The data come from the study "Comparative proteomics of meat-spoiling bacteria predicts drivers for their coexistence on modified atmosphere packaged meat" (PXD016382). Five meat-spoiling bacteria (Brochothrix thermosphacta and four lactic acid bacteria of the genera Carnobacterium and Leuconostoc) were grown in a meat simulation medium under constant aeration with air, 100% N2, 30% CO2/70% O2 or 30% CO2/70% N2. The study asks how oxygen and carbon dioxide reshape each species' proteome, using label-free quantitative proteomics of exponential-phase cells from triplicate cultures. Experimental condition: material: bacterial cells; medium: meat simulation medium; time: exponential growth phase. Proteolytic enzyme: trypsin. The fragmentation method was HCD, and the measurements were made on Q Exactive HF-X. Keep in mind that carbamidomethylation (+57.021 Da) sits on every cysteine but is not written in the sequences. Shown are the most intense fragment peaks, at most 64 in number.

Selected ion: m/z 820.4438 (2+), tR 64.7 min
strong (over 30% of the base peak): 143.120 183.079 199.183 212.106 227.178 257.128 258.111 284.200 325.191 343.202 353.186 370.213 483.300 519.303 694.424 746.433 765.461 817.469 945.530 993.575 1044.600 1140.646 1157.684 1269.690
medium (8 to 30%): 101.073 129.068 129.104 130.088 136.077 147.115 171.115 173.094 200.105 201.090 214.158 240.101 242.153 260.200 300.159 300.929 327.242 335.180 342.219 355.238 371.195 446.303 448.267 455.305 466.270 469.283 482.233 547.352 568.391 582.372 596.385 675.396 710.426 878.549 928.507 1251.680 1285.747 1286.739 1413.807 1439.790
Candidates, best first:
- EAGIEFDLAFTSVLK, probability 99%
Modified residues: none; Theoretical neutral mass: 1638.8505 Da; Share of listed intensity explained: 39%; From protein: 2,3-bisphosphoglycerate-dependent phosphoglycerate mutase (gpmA, A0AAW9K2P9); Residues: 44-58; Observed mass: 1638.873 Da
Assigned peaks: y1-H2O at 129.104; y1-NH3 at 130.088; y1 at 147.115; a2 at 173.094; b2-H2O at 183.079; b2 at 201.090; b3-H2O at 240.101; int AGI at 242.153; b3 at 258.111; y2 at 260.200; int GIE at 300.159; a4 at 343.202; b4-H2O at 353.186; b4 at 371.195; y4 at 446.303; b5-H2O at 482.233; y5 at 547.352; y6 at 694.424; y7 at 765.461; y8 at 878.549; y9 at 993.575; y10 at 1140.646; y11-H2O at 1251.680; y11 at 1269.690; y13 at 1439.790